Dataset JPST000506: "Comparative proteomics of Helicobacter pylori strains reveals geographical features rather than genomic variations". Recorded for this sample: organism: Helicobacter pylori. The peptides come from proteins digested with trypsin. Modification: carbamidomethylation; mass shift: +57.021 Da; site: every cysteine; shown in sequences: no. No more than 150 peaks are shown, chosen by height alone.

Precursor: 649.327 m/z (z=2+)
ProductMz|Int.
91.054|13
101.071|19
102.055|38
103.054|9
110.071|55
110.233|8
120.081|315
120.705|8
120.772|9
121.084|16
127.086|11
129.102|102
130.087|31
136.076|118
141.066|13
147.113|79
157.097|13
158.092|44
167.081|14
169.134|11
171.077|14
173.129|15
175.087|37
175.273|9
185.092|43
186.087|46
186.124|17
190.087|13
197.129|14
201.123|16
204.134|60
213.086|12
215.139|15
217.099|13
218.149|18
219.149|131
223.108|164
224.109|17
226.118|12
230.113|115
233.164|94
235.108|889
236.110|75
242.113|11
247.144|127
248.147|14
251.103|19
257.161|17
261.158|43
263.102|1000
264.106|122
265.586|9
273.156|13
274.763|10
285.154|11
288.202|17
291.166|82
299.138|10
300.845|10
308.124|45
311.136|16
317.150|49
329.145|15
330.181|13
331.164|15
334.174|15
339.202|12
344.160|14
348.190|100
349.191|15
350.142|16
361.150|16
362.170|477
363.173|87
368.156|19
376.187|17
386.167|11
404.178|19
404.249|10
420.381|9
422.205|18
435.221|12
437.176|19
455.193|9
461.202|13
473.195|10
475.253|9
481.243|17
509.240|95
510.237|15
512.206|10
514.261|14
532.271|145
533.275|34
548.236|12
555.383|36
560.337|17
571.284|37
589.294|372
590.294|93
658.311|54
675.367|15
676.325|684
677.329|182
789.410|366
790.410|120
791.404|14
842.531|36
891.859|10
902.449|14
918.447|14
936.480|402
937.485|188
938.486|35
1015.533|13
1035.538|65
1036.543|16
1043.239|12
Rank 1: DFVFISGPSGSGK
Estimated probability: 99%
Runners-up: none close
Modified residues: none; Matched intensity: 82%; Bond coverage: 11 of 12
Fragment annotation: 147.113 y1, 204.134 y2, 291.166 y3, 348.190 y4, 435.221 y5, 532.271 y6, 589.294 y7, 676.325 y8, 789.410 y9, 936.480 y10, 1035.538 y11, 263.102 b2, 362.170 b3, 509.240 b4, 129.102 y1-H2O, 130.087 y1-NH3, 186.124 y2-H2O, 273.156 y3-H2O, 331.164 y4-NH3, 514.261 y6-H2O, 571.284 y7-H2O, 658.311 y8-H2O, 344.160 b3-H2O, 235.108 a2, 334.174 a3, 481.243 a4, 157.097 internal PS-CO, 167.081 internal PS-H2O, 173.129 internal IS-CO, 185.092 internal PS, 201.123 internal IS, 219.149 internal FV-CO, 233.164 internal FI-CO, 242.113 internal SGP, 247.144 internal FV, 261.158 internal FI, 329.145 internal SGPS, 386.167 internal PSGSG, 120.081 imm. F, 121.084 imm. F isotope, 236.110 a2 isotope, 248.147 internal FV isotope, 264.106 b2 isotope, 349.191 y4 isotope, 363.173 b3 isotope, 533.275 y6 isotope, 590.294 y7 isotope, 677.329 y8 isotope, 790.410 y9 isotope, 937.485 y10 isotope, 938.486 y10 2nd isotope, 1036.543 y11 isotope